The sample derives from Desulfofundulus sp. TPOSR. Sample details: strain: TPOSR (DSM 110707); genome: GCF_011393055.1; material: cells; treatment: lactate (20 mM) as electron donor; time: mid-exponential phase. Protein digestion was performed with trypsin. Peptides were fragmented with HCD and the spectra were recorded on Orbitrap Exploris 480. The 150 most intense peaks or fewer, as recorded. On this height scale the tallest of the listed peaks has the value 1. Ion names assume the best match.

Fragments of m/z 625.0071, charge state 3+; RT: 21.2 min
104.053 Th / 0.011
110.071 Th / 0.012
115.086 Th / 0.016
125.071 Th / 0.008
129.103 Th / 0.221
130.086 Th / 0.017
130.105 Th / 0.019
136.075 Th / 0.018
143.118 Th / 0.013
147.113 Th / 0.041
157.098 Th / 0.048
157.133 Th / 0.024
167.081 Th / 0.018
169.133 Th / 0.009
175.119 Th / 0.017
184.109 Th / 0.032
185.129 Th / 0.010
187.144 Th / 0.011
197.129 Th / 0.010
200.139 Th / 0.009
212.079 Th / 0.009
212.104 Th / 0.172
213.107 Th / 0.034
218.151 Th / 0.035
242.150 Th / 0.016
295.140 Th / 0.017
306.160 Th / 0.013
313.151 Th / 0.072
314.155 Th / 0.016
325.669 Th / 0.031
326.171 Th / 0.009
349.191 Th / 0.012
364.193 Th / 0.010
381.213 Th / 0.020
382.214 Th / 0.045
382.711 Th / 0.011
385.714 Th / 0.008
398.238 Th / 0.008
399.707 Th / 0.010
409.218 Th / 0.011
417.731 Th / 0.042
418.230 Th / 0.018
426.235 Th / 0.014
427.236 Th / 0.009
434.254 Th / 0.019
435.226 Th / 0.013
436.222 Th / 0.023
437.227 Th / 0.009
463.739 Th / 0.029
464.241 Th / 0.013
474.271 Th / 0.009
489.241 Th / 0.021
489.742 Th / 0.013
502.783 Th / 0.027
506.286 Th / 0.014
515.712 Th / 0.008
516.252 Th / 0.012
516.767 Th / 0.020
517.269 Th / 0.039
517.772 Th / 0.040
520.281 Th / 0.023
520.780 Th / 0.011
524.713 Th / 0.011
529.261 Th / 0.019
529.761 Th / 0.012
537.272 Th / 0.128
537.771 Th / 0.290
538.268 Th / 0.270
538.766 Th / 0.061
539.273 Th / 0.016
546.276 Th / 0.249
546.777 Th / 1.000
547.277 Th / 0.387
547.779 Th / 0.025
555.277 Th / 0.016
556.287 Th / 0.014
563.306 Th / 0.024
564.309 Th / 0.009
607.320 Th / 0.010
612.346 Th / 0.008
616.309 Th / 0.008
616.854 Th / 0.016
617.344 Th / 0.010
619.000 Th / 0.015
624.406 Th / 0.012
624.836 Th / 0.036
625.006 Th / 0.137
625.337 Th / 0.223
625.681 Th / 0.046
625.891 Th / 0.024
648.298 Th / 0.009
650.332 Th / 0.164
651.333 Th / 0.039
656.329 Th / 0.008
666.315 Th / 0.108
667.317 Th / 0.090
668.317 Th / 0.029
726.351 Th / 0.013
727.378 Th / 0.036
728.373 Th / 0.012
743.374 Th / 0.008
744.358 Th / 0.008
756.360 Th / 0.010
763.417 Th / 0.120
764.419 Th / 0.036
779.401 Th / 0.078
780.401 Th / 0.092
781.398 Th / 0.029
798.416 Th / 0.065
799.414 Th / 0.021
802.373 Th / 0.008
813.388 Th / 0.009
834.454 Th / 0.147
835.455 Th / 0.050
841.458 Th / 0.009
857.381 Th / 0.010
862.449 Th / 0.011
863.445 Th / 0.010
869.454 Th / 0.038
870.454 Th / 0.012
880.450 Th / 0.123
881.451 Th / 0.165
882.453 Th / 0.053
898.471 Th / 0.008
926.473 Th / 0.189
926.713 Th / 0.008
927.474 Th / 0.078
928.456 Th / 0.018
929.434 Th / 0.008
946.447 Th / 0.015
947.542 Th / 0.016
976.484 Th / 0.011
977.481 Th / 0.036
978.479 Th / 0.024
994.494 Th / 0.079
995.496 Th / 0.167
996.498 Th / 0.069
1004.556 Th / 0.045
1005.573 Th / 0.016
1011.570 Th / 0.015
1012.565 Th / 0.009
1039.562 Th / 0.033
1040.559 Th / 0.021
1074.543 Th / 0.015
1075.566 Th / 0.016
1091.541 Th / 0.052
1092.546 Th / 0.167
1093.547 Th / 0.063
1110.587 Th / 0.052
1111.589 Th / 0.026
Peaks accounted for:
- 546.276: y4-NH3
- 625.337: p+++ isotope
- 926.473: b10
- 650.332: y5
- 834.454: y7
- 625.006: p+++
- 880.450: y17++
- 763.417: y6
- 780.401: b8-H2O
- 927.474: b10 isotope
- 798.416: b8
- 1110.587: b12
- 835.455: y7 isotope
- 1004.556: y9
- 382.214: y6++
- 417.731: y7++
- 651.333: y5 isotope
- 869.454: b9
- 764.419: y6 isotope
- 727.378: b7
- 1039.562: b11
- 325.669: y5++
- 781.398: b8-H2O isotope
- 463.739: b10++
- 502.783: y9++
- 1111.589: b12 isotope
- 563.306: y4
- 520.281: b11++
- 1040.559: b11 isotope
- 799.414: b8 isotope
- 434.254: y3
- 418.230: y7++ isotope
- 175.119: y1
- 947.542: y8
- 242.150: int. AGL
- 619.000: p-H2O+++
- 464.241: b10++ isotope
- 306.160: y2
- 435.226: b9++
- 870.454: b9 isotope
- 409.218: y7-NH3++
- 104.053: imm(M)
- 520.780: b11++ isotope
- 399.707: b8++
- 364.193: b7++
- 841.458: a9
- 564.309: y4 isotope
- 326.171: y5++ isotope
- 474.271: y8++
- 744.358: y15-NH3++
- 612.346: b6
- 898.471: a10
Peptide: IVRAGDDAAGLAISEKMR
Reliability: very strong, 99%
Formula: C78H137N25O26S | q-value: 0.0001 | Source protein: Flagellin (SAMN02745219_02768, A0A1M6K292) | Location: 36-53 | Neutral mass: 1871.999 Da
Likely interfering peptide: GVPNTLETSMAK (2+), giving y1 147.113, b2 157.098, y2 218.151, y3 349.191, y4 436.222, y5 537.272, y6 666.315, y7 779.401, y9 994.494, y10 1091.541